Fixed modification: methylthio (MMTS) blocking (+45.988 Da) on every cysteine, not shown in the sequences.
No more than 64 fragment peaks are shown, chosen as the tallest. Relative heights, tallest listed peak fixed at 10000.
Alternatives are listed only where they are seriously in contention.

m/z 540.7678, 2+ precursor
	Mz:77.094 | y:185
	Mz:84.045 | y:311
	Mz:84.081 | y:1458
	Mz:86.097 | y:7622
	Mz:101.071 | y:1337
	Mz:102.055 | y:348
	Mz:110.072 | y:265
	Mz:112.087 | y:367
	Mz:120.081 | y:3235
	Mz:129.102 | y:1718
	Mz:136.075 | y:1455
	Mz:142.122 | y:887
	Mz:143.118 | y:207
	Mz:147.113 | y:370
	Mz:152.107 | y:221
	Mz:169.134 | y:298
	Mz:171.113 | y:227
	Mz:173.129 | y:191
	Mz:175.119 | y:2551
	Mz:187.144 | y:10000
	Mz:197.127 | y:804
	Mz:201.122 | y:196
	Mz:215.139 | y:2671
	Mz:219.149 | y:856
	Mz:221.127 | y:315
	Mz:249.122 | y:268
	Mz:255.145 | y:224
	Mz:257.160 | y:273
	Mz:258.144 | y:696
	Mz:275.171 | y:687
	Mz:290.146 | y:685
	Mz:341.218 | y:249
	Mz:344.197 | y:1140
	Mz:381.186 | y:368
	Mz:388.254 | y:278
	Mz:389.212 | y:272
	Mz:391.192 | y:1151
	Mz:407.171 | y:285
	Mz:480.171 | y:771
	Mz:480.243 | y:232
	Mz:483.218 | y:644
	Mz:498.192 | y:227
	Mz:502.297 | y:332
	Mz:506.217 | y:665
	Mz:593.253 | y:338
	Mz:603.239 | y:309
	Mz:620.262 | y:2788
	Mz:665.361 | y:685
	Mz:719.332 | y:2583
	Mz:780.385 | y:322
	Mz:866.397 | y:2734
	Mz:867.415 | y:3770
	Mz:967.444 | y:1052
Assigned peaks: 187.144: a2; 86.097: imm L/I; 120.081: imm F; 620.262: y5; 866.397: y7; 215.139: b2; 719.332: y6; 175.119: y1; 391.192: y3; 344.197: b3-H2O; 967.444: y8; 197.127: b2-H2O; 290.146: y2; 506.217: y4; 112.087: imm R-NH3; 221.127: TF-CO internal; 603.239: y5-NH3; 249.122: TF internal
Best hit: LTFVNDTDR (confidence 99%)
Chemical formula: C46H73N13O17; Theoretical neutral mass: 1079.5247 Da; Precursor mass error: -3.4 ppm; Explained intensity: 66%; Cleavages seen: 8 of 8; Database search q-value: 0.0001; Species: Saccharomyces cerevisiae; Neutral mass: 1079.521 Da

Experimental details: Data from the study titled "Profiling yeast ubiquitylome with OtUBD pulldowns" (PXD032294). The sample was taken from Saccharomyces cerevisiae. Sample conditions: material: whole cell lysate, affinity pulldown eluate; medium: YPD; time: mid-exponential phase. Peptides were generated by digestion with trypsin. The measurements were made on Q Exactive.